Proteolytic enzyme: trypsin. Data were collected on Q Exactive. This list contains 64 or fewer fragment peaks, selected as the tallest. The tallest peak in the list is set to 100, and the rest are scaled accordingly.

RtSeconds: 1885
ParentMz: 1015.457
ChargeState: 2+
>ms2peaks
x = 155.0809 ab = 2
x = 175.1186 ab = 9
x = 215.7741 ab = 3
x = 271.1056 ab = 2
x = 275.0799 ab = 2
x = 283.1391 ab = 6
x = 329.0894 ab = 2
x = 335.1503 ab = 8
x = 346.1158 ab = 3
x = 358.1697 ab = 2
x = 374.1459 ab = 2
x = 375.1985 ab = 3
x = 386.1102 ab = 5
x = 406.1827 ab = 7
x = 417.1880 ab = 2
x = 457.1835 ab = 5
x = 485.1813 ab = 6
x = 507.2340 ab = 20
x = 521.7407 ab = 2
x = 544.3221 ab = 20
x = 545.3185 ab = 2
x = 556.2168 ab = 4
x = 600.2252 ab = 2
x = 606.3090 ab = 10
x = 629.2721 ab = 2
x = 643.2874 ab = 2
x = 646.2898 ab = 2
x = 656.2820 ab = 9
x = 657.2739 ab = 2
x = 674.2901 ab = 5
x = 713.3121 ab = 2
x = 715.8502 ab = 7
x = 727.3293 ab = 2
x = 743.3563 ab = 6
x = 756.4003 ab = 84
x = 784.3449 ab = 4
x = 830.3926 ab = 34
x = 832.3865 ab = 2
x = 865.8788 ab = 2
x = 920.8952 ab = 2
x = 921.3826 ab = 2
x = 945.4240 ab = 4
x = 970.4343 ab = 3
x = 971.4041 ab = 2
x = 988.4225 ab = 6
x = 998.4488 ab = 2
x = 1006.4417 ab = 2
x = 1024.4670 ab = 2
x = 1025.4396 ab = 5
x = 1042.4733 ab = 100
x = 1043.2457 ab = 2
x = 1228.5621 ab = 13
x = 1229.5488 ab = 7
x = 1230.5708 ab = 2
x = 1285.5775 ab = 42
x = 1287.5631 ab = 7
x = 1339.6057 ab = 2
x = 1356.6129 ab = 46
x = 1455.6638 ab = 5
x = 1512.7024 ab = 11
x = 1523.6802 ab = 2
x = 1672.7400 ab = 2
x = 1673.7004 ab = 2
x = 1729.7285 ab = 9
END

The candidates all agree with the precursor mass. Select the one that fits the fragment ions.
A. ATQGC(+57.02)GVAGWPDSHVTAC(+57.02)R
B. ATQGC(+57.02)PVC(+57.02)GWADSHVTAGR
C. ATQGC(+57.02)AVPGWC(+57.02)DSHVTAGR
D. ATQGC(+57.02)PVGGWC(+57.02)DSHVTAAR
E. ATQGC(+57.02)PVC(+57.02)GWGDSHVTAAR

A (ATQGC(+57.02)GVAGWPDSHVTAC(+57.02)R). For the b and y ions, the match counts are 23 for A, 5 for B, 5 for C, 5 for D and 5 for E.

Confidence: almost certain
Assigned peaks:
m/z 155.0809: b_2-H2O
m/z 175.1186: y_1
m/z 275.0799: GC(+57.02)G internal
m/z 283.1391: b_3-H2O
m/z 335.1503: y_2
m/z 346.1158: QGC(+57.02) internal
m/z 358.1697: b_4
m/z 406.1827: y_3
m/z 507.2340: y_4
m/z 521.7407: y_9^2
m/z 606.3090: y_5
m/z 643.2874: y_11^2
m/z 656.2820: b_7-H2O
m/z 657.2739: b_7-NH3
m/z 674.2901: b_7
m/z 727.3293: b_8-H2O
m/z 743.3563: y_6
m/z 784.3449: b_9-H2O
m/z 830.3926: y_7
m/z 920.8952: y_17-NH3^2
m/z 945.4240: y_8
m/z 970.4343: b_10-H2O
m/z 971.4041: b_10-NH3
m/z 988.4225: b_10
m/z 1006.4417: parent-H2O^2
m/z 1024.4670: y_9-H2O
m/z 1025.4396: y_9-NH3
m/z 1042.4733: y_9
m/z 1228.5621: y_10
m/z 1285.5775: y_11
m/z 1287.5631: b_13
m/z 1339.6057: y_12-NH3
m/z 1356.6129: y_12
m/z 1455.6638: y_13
m/z 1512.7024: y_14
m/z 1523.6802: b_15
m/z 1672.7400: y_15
m/z 1729.7285: y_16